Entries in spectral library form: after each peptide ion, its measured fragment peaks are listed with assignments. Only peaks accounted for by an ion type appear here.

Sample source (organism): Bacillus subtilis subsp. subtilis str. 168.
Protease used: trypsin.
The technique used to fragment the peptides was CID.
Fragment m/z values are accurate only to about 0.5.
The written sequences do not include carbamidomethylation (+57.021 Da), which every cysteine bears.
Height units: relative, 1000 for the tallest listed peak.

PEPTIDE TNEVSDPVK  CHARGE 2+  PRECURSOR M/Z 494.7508
(198.04 45) "b2-H2O",
(216.14 109) "b2",
(328.21 31) "b3-NH3",
(343.23 220) "y3",
(345.15 191) "b3",
(444.14 151) "b4",
(458.45 177) "y4",
(459.27 47) "y4 13C",
(485.58 1000) "p-H2O²⁺",
(531.34 32) "b5",
(545.29 399) "y5",
(546.36 29) "y5 13C",
(628.27 57) "b6-H2O",
(644.39 406) "y6",
(645.41 36) "y6 13C",
(646.37 136) "b6",
(773.45 398) "y7",
(774.51 37) "y7 13C",
(842.44 41) "b8"
Chance of being right: 99%

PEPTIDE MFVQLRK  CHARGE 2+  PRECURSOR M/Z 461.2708
(147.13 38) "y1",
(251.09 565) "a2",
(279.07 398) "b2",
(303.15 70) "y2",
(322.15 264) "y5²⁺",
(378.18 101) "b3",
(395.85 390) "y6²⁺",
(416.30 217) "y3",
(417.33 46) "y3 13C",
(452.18 321) "p-H2O²⁺",
(526.37 51) "y4-H2O",
(544.40 542) "y4",
(545.35 141) "y4 13C",
(626.48 57) "y5-NH3",
(643.46 1000) "y5",
(644.48 266) "y5 13C",
(775.56 165) "b6",
(776.46 60) "b6 13C",
(790.59 232) "y6",
(791.57 63) "y6 13C"
Chance of being right: 99%

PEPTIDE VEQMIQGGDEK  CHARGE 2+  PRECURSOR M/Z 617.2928
(201.12 207) "a2",
(229.13 171) "b2",
(258.11 129) "y2-H2O",
(276.14 168) "y2",
(339.29 141) "b3-H2O",
(340.15 427) "b3-NH3",
(357.17 469) "b3",
(471.28 155) "b4-NH3",
(488.30 835) "b4",
(494.38 641) "y9-H2O²⁺",
(503.27 955) "y9²⁺",
(505.24 860) "y5",
(601.38 471) "b5",
(608.19 1000) "p-H2O²⁺",
(633.18 905) "y6",
(729.38 403) "b6",
(746.49 496) "y7",
(786.53 254) "b7",
(877.44 602) "y8",
(878.46 124) "y8 13C",
(1005.59 512) "y9",
(1006.42 156) "y9 13C",
(1087.59 123) "b10"
Chance of being right: 99%